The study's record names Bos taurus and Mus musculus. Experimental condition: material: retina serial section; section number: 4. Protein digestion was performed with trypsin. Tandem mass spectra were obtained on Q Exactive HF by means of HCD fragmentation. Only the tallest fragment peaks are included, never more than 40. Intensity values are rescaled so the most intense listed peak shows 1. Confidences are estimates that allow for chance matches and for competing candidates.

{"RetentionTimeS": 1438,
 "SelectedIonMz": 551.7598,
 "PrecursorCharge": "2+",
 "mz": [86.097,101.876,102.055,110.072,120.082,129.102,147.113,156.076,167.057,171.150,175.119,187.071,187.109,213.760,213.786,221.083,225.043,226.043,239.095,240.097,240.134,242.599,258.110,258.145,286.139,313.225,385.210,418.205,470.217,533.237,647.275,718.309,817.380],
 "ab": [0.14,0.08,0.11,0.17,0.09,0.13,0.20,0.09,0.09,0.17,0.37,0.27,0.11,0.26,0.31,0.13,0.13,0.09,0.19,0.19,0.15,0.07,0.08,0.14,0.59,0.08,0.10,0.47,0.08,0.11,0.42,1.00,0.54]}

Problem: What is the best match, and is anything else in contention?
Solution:
* ADVVANDAGDR (secure, 99%)

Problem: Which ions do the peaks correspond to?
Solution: 175.119: y1, 187.071: b2, 258.145: a3, 286.139: b3, 385.210: b4, 418.205: y4, 533.237: y5, 647.275: y6, 718.309: y7, 817.380: y8

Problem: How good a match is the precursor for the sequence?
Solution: theoretical_mz=551.7598; error=0.0 ppm.